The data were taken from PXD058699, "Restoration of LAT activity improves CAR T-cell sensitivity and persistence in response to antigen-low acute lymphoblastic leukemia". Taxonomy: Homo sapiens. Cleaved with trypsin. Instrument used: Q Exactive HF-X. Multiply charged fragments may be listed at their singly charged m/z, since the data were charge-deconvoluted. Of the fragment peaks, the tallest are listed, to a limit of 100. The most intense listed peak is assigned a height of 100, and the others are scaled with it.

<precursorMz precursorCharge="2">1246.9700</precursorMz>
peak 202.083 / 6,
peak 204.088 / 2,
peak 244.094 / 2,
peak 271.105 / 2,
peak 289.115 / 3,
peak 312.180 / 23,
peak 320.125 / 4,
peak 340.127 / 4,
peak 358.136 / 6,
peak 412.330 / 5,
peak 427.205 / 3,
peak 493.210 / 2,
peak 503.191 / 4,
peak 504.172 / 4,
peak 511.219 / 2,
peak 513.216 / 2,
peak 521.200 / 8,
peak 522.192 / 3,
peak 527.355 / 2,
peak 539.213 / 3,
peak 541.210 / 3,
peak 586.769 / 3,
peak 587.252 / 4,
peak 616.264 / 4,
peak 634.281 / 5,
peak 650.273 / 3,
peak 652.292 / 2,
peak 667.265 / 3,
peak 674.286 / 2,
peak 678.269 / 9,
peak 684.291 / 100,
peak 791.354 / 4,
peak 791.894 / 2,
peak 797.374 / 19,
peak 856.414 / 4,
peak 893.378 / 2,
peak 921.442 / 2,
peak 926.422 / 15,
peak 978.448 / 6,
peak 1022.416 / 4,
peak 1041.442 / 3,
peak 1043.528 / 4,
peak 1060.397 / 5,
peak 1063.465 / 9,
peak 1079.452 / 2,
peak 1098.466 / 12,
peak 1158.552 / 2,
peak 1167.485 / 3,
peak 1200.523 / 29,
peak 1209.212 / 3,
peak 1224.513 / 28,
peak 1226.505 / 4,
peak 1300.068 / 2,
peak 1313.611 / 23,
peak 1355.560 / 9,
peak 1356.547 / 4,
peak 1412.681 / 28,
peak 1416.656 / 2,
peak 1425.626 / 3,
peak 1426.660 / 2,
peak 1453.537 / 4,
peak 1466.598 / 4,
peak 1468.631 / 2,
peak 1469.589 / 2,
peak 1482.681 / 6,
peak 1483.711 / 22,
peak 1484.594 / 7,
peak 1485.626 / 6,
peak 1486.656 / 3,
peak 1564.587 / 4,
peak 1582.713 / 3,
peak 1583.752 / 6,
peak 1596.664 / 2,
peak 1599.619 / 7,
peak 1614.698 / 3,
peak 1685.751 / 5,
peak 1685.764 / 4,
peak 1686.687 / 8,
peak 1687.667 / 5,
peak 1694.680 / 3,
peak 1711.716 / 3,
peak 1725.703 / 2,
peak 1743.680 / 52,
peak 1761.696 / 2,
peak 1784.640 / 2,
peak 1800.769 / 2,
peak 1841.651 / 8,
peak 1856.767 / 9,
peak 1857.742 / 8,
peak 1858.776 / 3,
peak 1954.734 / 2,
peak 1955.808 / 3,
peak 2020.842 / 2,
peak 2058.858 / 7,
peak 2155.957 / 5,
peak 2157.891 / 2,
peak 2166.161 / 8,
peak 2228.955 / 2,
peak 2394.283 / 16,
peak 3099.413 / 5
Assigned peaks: y2+ +MR(+6) = 312.18 | y3+ +D = 427.21 | y5+ +PC(cam) = 684.29 | y6+ +L = 797.37 | y7+ +E = 926.42 | y8+ +D = 1041.44 | y9+ +G = 1098.47 | y12+ +MGS(ph) = 1453.54 | y15+ +SDE = 1784.64 | y16+ +G = 1841.65 | y17+ +L = 1954.73 | b2+ +SN = 202.08 | b3+ +S = 289.12 | b5+ +SY = 539.21 | b6+ +L = 652.29 | y5-NH3+ = 667.27 | y10-H3PO4+ = 1167.49 | y11-H3PO4+ = 1224.51 | y12-H3PO4+ = 1355.56 | y12-H3PO4++ = 678.27 | y13-H3PO4+ = 1484.59 | y14-H3PO4+ = 1599.62 | y16-H3PO4+ = 1743.68 | y17-H3PO4+ = 1856.77 | b3-H2O+ = 271.11 | b4-H2O+ = 358.14 | b5-H2O+ = 521.20 | b5-NH3+ = 522.19 | b6-H2O+ = 634.28 | b9-H2O+ = 893.38 | b10-H2O+ = 1022.42 | a5+ = 511.22
Peptide: SNSSYLGSDEMGS(ph)GDELPC(cam)DMR(+6)
Posterior probability: 0.99
PTMs: phosphorylation on S13, carbamidomethylation on C19 and a heavy SILAC label on R22 | Precursor mass error: -0.8 ppm | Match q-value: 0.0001 | Species: Homo sapiens | Precursor neutral mass: 2491.925 Da | Stretches of unproven order: S1-N2, S4-Y5, S8-E10, M11-S13, P18-C19, M21-R22